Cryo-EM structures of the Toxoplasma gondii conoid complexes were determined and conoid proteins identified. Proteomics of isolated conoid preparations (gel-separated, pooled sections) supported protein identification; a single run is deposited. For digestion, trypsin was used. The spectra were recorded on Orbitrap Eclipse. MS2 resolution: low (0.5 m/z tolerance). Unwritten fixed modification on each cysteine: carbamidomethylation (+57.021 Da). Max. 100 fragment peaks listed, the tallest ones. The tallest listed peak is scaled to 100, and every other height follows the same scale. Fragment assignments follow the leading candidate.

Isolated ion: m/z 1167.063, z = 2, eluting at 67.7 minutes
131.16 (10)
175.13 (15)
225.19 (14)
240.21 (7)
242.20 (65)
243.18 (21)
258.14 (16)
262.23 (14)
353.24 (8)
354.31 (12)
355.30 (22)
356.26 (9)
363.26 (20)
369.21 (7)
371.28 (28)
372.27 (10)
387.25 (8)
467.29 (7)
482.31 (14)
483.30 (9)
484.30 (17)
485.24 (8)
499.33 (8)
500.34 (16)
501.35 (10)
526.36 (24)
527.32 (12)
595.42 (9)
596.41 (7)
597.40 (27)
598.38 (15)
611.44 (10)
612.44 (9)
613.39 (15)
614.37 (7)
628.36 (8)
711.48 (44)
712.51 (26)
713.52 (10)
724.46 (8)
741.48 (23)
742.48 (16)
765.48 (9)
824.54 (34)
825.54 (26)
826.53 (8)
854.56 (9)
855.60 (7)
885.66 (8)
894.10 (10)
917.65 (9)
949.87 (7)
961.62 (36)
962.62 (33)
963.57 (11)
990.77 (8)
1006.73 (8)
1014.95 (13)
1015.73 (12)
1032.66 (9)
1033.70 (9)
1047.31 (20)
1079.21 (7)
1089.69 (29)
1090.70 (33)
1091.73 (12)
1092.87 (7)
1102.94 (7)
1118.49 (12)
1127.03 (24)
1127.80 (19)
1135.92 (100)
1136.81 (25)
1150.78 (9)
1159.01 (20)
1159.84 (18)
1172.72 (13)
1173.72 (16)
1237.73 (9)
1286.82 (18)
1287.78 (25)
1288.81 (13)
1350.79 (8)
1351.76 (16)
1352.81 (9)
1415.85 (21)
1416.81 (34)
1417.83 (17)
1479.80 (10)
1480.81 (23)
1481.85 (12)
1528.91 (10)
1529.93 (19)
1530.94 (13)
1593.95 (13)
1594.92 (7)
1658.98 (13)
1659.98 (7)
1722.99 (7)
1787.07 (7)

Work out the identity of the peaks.
b(2) (242.20), y(6) (711.48), y(8) (961.62), y(7) (824.54), y(10) (1089.69), y(5) (597.40), y(6) iso1 (712.51), y(4) (526.36), b(6) (741.48), b(3) (355.30), y(3) (363.26), b(4) (484.30), y(1) (175.13), b(2)-NH3 (225.19), y(2) (262.23), y(13) (1479.80), b(5) (612.44), b(5)-NH3 (595.42), b(7) (854.56), y(9) (1032.66), b(6)-NH3 (724.46), y(12) (1350.79), b(4)-NH3 (467.29)

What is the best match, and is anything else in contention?
IQLEQEIENM[Oxidation]GAHLNAYTSR
Confidence in the match: 99%

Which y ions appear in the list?
y1, y2, y3, y4, y5, y6, y7, y8, y9, y10, y12 and y13.

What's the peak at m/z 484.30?
At m/z 484.30 the ion is b(4), which denotes the first 4 residues (IQLE), charge 1+.

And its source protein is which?
Peptidase M16 family potein, putative (TGME49_236210, A0A125YS93), residues 129 to 148.

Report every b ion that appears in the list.
b2, b3, b4, b5, b6 and b7.